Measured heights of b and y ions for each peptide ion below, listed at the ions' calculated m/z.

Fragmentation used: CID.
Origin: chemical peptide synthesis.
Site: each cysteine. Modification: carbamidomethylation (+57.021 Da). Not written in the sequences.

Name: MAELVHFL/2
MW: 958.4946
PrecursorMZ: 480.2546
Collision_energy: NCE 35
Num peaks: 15
203.085 38 b2
258.152 4 y4^2+
279.170 10 y2
332.127 30 b3
341.173 1 b6^2+
379.216 4 y6^2+
414.734 48 y7^2+
416.229 35 y3
445.212 27 b4
515.298 45 y4
544.280 12 b5
628.382 42 y5
681.339 12 b6
757.424 100 y6
828.461 55 y7

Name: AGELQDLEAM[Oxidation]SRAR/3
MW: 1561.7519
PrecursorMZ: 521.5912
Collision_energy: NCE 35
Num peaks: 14
258.108 15 b3
318.666 1 y5^2+
354.185 11 y6^2+
371.193 13 b4
418.706 13 y7^2+
475.248 12 y8^2+
499.251 7 b5
532.761 49 y9^2+
596.791 100 y10^2+
614.278 2 b6
636.325 2 y5
653.333 85 y11^2+
717.854 36 y12^2+
746.365 29 y13^2+

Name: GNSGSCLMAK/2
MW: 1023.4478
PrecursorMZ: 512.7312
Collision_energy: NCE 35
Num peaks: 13
172.072 25 b2
218.150 38 y2
259.104 25 b3
349.190 38 y3
427.199 50 y8^2+
462.274 25 y4
484.220 25 y9^2+
622.305 38 y5
709.337 38 y6
766.359 88 y7
807.312 12 b8
853.391 100 y8
878.349 25 b9

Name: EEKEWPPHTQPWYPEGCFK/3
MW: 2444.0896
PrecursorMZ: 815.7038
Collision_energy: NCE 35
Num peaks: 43
259.092 2 b2
294.181 2 y2
369.168 7 y6^2+
387.187 2 b3
400.185 1 b6^2+
454.212 2 y3
511.233 5 y4
516.230 3 b4
517.241 4 b8^2+
543.739 4 y8^2+
567.764 3 b9^2+
592.266 26 y9^2+
631.794 5 b10^2+
640.276 3 y5
656.295 6 y10^2+
680.320 10 b11^2+
702.309 14 b5
706.819 3 y11^2+
737.329 34 y6
773.360 11 b12^2+
775.348 11 y12^2+
799.362 16 b6
823.875 3 y13^2+
854.891 2 b13^2+
872.401 100 y14^2+
896.415 2 b7
900.392 10 y7
903.418 1 b14^2+
965.441 35 y15^2+
967.939 3 b15^2+
996.450 1 b16^2+
1029.962 6 y16^2+
1033.474 3 b8
1076.465 3 b17^2+
1086.471 3 y8
1094.010 3 y17^2+
1134.521 2 b9
1149.999 2 b18^2+
1158.531 2 y18^2+
1183.524 31 y9
1262.580 3 b10
1311.583 2 y10
1412.630 2 y11

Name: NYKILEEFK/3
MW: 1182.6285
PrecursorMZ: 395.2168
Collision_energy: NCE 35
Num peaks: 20
136.074 14 imm(Y)
147.113 7 y1
203.608 2 b3^2+
276.637 12 y4^2+
278.114 14 b2
294.181 33 y2
316.692 12 b5^2+
333.179 21 y5^2+
381.213 12 b6^2+
389.721 24 y6^2+
406.208 5 b3
423.224 40 y3
445.735 14 b7^2+
453.768 81 y7^2+
519.293 14 b4
535.300 100 y8^2+
552.266 83 y4
632.377 5 b5
665.350 14 y5
778.435 10 y6

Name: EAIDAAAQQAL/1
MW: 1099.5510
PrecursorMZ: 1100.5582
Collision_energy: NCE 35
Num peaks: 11
459.256 3 y4
530.293 4 y5
571.272 5 b6
601.330 3 y6
642.309 11 b7
672.367 3 y7
770.368 26 b8
787.394 5 y8
898.427 55 b9
900.479 6 y9
969.464 100 b10

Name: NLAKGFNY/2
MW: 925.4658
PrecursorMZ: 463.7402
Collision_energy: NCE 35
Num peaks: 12
182.081 10 y1
228.134 36 b2
296.124 6 y2
299.171 9 b3
373.203 3 b7^2+
406.719 4 y7^2+
427.266 2 b4
500.214 3 y4
628.309 14 y5
631.356 7 b6
699.346 100 y6
745.399 17 b7

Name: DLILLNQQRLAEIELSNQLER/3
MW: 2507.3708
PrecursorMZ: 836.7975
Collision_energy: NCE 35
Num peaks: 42
304.162 13 y2
342.202 4 b3
417.246 12 y3
455.286 4 b4
545.304 10 y4
547.819 7 b9^2+
551.299 2 y9^2+
568.370 4 b5
604.362 8 b10^2+
615.820 1 y10^2+
639.880 19 b11^2+
659.347 56 y5
704.401 79 b12^2+
746.379 77 y6
760.943 52 b13^2+
785.931 2 y13^2+
810.472 3 b7
825.465 66 b14^2+
849.960 2 y14^2+
859.463 36 y7
882.007 53 b15^2+
913.990 1 y15^2+
925.523 60 b16^2+
938.531 3 b8
971.011 14 y16^2+
982.544 6 b17^2+
988.506 27 y8
1027.553 7 y17^2+
1046.573 41 b18^2+
1084.095 6 y18^2+
1094.632 18 b9
1101.590 7 y9
1103.115 100 b19^2+
1140.637 2 y19^2+
1167.637 61 b20^2+
1207.716 6 b10
1230.632 5 y10
1278.753 14 b11
1301.670 2 y11
1407.795 9 b12
1520.880 8 b13
1649.922 3 b14

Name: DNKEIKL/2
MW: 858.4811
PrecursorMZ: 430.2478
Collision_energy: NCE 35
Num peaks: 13
132.102 10 y1
230.077 4 b2
244.111 1 b4^2+
260.197 9 y2
315.713 5 y5^2+
358.172 4 b3
364.701 38 b6^2+
373.281 100 y3
487.215 14 b4
502.324 8 y4
600.299 19 b5
630.419 10 y5
728.394 25 b6

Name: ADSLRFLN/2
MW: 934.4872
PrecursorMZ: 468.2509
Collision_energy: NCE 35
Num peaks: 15
133.061 8 y1
187.071 18 b2
246.145 8 y2
274.103 12 b3
375.219 58 y6^2+
387.187 8 b4
393.213 15 y3
402.224 15 b7^2+
432.732 5 y7^2+
543.289 15 b5
549.314 18 y4
662.398 8 y5
690.357 8 b6
749.430 38 y6
803.441 100 b7

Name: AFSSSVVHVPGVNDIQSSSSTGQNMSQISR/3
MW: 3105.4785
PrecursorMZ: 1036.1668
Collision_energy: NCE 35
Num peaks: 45
375.235 4 y3
503.294 4 y4
561.272 7 y10^2+
590.326 18 y5
721.366 21 y6
735.336 7 y14^2+
755.388 7 b15^2+
799.365 14 y15^2+
815.405 7 b8
819.418 14 b16^2+
835.409 18 y7
855.907 7 y16^2+
906.450 21 b18^2+
913.421 11 y17^2+
914.473 32 b9
949.966 21 b19^2+
963.468 29 y8
970.442 18 y18^2+
993.482 14 b20^2+
1011.526 14 b10
1019.977 21 y19^2+
1020.489 39 y9
1068.547 7 b11
1097.014 39 y21^2+
1121.537 14 y10
1136.546 18 b23^2+
1146.548 7 y22^2+
1167.616 11 b12
1193.567 18 b24^2+
1208.569 14 y11
1215.077 4 y23^2+
1259.087 25 b25^2+
1264.612 11 y24^2+
1281.659 4 b13
1295.601 100 y12
1302.603 7 b26^2+
1357.662 18 y26^2+
1366.633 18 b27^2+
1382.633 4 y13
1396.686 7 b14
1466.691 18 b29^2+
1469.665 14 y14
1509.770 11 b15
1597.724 7 y15
1637.828 7 b16

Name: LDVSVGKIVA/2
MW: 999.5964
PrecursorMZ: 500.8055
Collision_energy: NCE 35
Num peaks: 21
189.123 13 y2
229.118 15 b2
293.700 1 y6^2+
302.207 2 y3
328.187 12 b3
386.750 6 y8^2+
406.747 12 b8^2+
415.219 13 b4
430.302 4 y4
444.263 2 y9^2+
456.282 100 b9^2+
487.324 72 y5
514.287 22 b5
571.309 2 b6
586.392 18 y6
673.424 37 y7
699.404 10 b7
772.493 22 y8
812.488 64 b8
887.520 1 y9
911.556 25 b9

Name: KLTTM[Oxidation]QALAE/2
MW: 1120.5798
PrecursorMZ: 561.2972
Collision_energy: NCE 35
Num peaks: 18
219.098 36 y2
242.186 3 b2
332.182 5 y3
343.234 4 b3
395.710 3 b7^2+
403.219 2 y4
444.282 4 b4
452.252 12 b8^2+
487.771 68 b9^2+
531.277 9 y5
591.317 9 b5
678.313 3 y6
719.376 7 b6
779.360 5 y7
790.413 18 b7
880.408 5 y8
903.497 100 b8
974.534 61 b9